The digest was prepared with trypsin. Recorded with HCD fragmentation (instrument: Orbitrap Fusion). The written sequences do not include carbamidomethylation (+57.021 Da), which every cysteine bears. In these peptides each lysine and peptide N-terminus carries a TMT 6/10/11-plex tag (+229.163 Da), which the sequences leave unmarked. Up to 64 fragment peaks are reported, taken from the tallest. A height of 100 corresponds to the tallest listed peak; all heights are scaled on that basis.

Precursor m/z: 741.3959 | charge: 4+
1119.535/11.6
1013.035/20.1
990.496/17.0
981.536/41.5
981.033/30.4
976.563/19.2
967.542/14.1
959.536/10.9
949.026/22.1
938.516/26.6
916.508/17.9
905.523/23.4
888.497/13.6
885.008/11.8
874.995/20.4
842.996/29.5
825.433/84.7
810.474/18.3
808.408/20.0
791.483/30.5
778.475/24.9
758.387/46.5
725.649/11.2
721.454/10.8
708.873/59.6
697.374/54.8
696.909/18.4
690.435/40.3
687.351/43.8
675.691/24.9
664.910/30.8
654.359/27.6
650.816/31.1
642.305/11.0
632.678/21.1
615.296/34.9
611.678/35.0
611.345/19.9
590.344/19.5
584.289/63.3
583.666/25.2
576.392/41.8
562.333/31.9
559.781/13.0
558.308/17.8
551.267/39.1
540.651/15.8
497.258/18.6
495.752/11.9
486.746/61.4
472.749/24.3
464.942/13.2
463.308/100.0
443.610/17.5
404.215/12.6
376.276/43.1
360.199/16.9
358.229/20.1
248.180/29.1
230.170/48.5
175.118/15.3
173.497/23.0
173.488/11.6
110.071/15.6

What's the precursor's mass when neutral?
Using (m/z − 1.00728) × 4, the mass is 2961.554 Da.

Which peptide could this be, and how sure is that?
KKM(+15.99)EGDLNEM(+15.99)EIQLSHANR (0.99)

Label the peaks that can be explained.
ion	m/z
y1	175.118
y3	360.199
y4	497.258
y5	584.289
y6	697.374
y7	825.433
y8	938.516
b6++	696.909
b6+++	464.942
b8++	810.474
b8+++	540.651
b9++	874.995
b9+++	583.666
b10+++	632.678
b11++	1013.035
b11+++	675.691
y7-NH3	808.408
y7-H2O++	404.215
immonium H	110.071
tag ion	230.170

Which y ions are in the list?
y1, y3, y4, y5, y6, y7 and y8.

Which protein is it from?
Myosin-7 (MYH7, P79293), residues 1616 to 1634; the same sequence is also encoded elsewhere (other genes: 17).

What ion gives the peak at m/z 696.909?
m/z: 696.909 | Ion: b6++ | Description: the first 6 residues (KKMEGD), charge 2+